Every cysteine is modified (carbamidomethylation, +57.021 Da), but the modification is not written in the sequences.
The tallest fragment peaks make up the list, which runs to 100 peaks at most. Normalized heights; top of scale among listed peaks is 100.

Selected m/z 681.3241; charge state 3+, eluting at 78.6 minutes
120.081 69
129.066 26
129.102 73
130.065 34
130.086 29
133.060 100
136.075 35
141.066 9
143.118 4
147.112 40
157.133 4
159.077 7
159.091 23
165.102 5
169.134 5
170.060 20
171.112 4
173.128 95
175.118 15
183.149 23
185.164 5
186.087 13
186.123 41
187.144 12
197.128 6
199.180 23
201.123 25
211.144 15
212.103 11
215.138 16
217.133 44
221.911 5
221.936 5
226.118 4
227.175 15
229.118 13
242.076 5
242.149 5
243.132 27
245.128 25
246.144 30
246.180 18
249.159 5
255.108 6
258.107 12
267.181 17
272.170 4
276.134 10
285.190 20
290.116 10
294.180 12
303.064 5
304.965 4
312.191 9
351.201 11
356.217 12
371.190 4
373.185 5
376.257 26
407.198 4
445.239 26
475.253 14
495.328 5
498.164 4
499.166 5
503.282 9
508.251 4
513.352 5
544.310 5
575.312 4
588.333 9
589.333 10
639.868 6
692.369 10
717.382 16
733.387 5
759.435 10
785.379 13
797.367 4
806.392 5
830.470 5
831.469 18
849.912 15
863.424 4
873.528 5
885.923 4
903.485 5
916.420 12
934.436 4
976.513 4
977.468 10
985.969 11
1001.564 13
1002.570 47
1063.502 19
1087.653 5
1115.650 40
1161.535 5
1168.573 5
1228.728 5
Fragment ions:
- y1-H2O, 129.102
- immonium F, 120.081
- y1, 147.112
- y1-NH3, 130.086
- b2, 129.066
- y15 2+, 849.912
- b3, 186.087
- y2, 294.180
- y3, 351.201
- y19 2+, 985.969
- y6, 692.369
- b4-H2O, 255.108
- y10, 1168.573
- y14 2+, 806.392
Possible sequences:
1. AGGSASAMLQPLLDNQVGFK with a calcium ion in place of two protons (+37.947 Da) (unlocalised) (prob. 75%)
2. something unlisted (prob. 25%)
Neutral mass: 2040.950 Da

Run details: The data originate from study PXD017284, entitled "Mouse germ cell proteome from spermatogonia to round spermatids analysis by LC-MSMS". Sample source (organism): Mus musculus. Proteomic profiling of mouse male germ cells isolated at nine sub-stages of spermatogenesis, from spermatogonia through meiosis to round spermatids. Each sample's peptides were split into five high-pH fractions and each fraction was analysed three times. Experimental condition: material: male germ cells; fraction: fraction 4. Proteins were cut into peptides with trypsin. Tandem mass spectra were obtained on Q Exactive HF by means of HCD fragmentation.